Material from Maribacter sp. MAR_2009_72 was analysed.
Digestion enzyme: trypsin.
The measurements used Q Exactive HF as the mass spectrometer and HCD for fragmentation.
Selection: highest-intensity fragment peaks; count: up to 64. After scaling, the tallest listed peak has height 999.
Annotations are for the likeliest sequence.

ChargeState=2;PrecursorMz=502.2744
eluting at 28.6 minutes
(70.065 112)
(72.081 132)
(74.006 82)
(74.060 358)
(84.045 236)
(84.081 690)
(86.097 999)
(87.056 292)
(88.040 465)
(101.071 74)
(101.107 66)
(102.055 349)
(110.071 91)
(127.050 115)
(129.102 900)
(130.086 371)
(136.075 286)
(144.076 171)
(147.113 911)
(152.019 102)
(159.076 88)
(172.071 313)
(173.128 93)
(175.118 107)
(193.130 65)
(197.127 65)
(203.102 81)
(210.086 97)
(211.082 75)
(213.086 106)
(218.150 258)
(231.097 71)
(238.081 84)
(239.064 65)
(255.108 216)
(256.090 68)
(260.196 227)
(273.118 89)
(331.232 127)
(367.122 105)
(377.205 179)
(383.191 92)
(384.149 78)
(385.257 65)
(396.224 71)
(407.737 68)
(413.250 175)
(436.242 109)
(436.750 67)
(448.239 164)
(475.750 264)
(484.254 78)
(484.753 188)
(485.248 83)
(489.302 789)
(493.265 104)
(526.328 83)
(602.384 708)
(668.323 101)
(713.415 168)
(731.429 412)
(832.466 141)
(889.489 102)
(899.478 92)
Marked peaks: y1 at 147.113, y2 at 218.150, y3 at 331.232, y5 at 489.302, y6 at 602.384, y7 at 731.429, y8 at 832.466, y9 at 889.489, b2 at 172.071, b3 at 273.118, y1-H2O at 129.102, y1-NH3 at 130.086, y7-H2O at 713.415, y8-H2O++ at 407.737, y9-H2O++ at 436.242, b3-H2O at 255.108, b3-NH3 at 256.090, b4-H2O at 384.149, a1 at 87.056, a2 at 144.076, prec-H2O++ at 493.265, GT internal at 159.076, TE-CO internal at 203.102, TE-H2O internal at 213.086, TE internal at 231.097, immonium T at 74.060, immonium E-H2O at 84.045, immonium K-NH3 at 84.081, immonium L/I at 86.097, immonium K at 101.107, immonium E at 102.055
Hits:
1. NGTELGTLAK | 99%
PTMs: none
Molecular formula: C42H74N12O16
Calculated monoisotopic mass: 1002.5346 Da
Mass error: -0.3 ppm
Explained intensity: 69%
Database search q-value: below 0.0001
Precursor neutral mass: 1002.534 Da
Residues the ladder does not order: G6-T7